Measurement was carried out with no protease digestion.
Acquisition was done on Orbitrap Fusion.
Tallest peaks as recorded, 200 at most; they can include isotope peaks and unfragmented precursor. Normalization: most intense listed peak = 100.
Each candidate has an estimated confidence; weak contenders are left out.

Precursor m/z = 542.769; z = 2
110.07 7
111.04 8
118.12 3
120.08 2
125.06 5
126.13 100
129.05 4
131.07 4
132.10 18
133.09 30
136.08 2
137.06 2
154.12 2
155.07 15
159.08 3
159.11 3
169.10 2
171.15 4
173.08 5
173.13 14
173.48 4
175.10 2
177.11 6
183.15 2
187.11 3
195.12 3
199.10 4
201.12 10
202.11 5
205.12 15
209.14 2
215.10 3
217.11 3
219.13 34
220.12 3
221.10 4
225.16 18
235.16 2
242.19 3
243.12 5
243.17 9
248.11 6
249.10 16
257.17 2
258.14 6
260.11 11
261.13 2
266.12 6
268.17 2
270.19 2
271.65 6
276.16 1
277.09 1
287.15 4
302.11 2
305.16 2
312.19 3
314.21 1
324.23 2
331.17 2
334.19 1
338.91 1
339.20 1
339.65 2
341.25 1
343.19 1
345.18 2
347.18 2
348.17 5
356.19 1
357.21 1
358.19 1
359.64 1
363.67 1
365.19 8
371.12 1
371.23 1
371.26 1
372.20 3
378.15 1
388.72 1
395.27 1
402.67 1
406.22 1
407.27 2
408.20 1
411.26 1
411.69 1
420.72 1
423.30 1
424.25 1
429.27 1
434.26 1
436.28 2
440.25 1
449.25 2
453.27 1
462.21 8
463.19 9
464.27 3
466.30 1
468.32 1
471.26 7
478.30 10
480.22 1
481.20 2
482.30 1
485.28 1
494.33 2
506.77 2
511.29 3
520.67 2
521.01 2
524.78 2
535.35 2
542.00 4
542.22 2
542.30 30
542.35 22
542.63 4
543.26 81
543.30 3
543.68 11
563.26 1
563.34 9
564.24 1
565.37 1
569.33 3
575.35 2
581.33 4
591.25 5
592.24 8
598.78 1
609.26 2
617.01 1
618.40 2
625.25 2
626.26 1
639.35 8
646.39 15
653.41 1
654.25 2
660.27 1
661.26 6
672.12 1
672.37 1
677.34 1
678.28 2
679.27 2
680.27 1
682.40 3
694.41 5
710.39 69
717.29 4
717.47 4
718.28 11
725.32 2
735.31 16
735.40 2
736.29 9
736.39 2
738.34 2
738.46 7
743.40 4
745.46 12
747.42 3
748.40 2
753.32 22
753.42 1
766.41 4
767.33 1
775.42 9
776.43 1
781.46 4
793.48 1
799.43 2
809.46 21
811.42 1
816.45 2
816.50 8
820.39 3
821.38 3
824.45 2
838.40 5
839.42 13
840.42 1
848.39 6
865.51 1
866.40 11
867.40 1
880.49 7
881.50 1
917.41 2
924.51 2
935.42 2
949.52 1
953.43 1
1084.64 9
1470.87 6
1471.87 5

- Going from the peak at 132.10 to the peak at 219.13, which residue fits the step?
  The separation is 87.03, consistent with serine (S) at residue mass 87.03.

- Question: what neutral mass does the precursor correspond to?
  Computed: 1083.523 Da. Method: (m/z − 1.00728) × 2.

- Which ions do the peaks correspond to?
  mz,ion
132.10,y1 +L
219.13,y2 +S
266.12,b2 +QH
365.19,b3 +V
480.22,b4 +D
609.26,b5 +E
753.32,b7 +SG
866.40,b8 +L
953.43,b9 +S
201.12,y2-H2O
314.21,y3-H2O
371.23,y4-H2O
248.11,b2-H2O
249.10,b2-NH3
347.18,b3-H2O
348.17,b3-NH3
462.21,b4-H2O
463.19,b4-NH3
591.25,b5-H2O
592.24,b5-NH3
678.28,b6-H2O
679.27,b6-NH3
339.65,b6-H2O^2+
735.31,b7-H2O
736.29,b7-NH3
848.39,b8-H2O
935.42,b9-H2O
725.32,a7
838.40,a8
258.14,internal SGL
345.18,internal SGLS
481.20,internal HVDE
110.07,Imm-H
680.27,b6-NH3 isotope
867.40,b8 isotope

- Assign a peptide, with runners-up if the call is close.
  {"QHVDESGLSL": "confident, 99%"}

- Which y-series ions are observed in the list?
  y1 and y2.

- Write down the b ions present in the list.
  b2, b3, b4, b5, b7, b8 and b9.

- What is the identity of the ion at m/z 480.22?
  The ion b4 gives the peak at m/z 480.22; it corresponds to the first 4 residues (QHVD), charge 1+.

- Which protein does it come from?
  HAUS augmin-like complex subunit 4 (HAUS4, Q9H6D7), residues 49 to 58.